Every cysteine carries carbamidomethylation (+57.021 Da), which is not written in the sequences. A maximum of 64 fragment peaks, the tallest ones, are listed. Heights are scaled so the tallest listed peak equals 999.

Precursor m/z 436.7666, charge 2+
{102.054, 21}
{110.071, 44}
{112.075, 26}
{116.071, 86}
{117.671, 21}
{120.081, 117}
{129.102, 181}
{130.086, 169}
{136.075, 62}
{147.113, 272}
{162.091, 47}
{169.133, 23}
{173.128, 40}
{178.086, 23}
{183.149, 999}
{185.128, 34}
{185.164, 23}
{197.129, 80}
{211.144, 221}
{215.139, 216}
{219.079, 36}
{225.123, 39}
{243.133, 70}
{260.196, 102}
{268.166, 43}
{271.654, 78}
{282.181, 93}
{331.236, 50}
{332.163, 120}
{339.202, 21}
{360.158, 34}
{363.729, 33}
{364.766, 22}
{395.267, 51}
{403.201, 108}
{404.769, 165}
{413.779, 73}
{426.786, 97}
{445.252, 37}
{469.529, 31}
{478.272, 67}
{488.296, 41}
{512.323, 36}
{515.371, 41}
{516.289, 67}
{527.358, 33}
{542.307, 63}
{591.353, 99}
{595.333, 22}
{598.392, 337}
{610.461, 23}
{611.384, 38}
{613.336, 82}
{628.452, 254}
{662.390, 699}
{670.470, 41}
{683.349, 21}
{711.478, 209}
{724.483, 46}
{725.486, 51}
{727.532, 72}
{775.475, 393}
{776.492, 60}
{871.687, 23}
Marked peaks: 147.113 = y1 +K | 260.196 = y2 +L | 331.236 = y3 +A | 478.272 = y4 +M(ox) | 591.353 = y5 +L | 662.390 = y6 +A | 775.475 = y7 +I | 211.144 = b2 +PI | 282.181 = b3 +A | 395.267 = b4 +L | 542.307 = b5 +M(ox) | 613.336 = b6 +A | 129.102 = y1-18 | 130.086 = y1-17 | 527.358 = y5-64 | 598.392 = y6-64 | 711.478 = y7-64 | 595.333 = b6-18 | 183.149 = a2 | 404.769 = prec-64^2 | 185.128 = internal-IA | 219.079 = internal-M(ox)A | 332.163 = internal-ALM(ox) | 403.201 = internal-ALM(ox)A
Candidate peptides:
1. PIALM(ox)ALK | 0.99
Modified residues: oxidation on M5
Chemical formula: C40H73N9O10S
Calculated mass: 871.5201 Da
Bond coverage: 7 of 7
Protein's organism: Homo sapiens

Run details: The sample under study is from Homo sapiens. Proteolysis was carried out with trypsin. Note that fragmentation was by HCD.